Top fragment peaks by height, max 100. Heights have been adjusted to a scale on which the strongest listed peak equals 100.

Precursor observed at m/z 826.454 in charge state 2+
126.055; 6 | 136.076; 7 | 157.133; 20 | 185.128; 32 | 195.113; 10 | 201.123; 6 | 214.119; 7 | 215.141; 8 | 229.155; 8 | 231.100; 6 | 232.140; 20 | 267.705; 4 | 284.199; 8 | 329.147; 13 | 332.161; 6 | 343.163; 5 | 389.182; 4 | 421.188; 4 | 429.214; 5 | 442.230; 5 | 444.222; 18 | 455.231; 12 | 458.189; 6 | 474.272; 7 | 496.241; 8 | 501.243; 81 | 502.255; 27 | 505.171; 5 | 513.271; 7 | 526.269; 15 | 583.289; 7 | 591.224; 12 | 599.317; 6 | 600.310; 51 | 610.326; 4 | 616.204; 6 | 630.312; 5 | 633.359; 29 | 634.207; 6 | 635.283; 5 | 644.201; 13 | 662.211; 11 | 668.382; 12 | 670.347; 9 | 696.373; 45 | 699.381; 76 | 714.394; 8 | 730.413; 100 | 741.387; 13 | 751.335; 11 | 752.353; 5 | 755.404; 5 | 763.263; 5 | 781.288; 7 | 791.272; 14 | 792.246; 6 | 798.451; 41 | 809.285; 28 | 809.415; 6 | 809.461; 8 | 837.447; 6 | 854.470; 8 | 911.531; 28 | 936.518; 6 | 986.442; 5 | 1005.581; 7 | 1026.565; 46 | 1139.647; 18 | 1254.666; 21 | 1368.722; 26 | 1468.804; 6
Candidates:
1. ALVNDLDLVVVGPDGR (confident, 99%)
Formula: C72H122N20O24 | Monoisotopic mass: 1650.8941 Da | Matched intensity: 53% | Source protein: S-layer homology domain-containing protein (SAMN02745219_02076, A0A1M6HQC9) | Position in protein: 613-628 | Measured neutral mass: 1650.893 Da
What each peak is: 501.243: y5, 699.381: y7, 600.310: y6, 1026.565: y10, 798.451: y8, 185.128: b2, 911.531: y9, 1368.722: y13, 1254.666: y12, 232.140: y2, 157.133: a2, 444.222: y4, 1139.647: y11, 329.147: int VND, 741.387: b7, 854.470: b8, 284.199: b3, 496.241: b5-NH3, 214.119: int VN, 513.271: b5, 583.289: y6-NH3, 936.518: b9-NH3, 458.189: int NDLD, 837.447: b8-NH3, 343.163: int NDL, 442.230: int LVND

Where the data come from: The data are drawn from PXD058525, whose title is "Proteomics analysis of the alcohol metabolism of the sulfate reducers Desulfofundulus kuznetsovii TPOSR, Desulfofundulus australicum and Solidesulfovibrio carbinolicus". Protein cleavage by trypsin. Acquisition details: instrument Orbitrap Exploris 480, fragmentation HCD.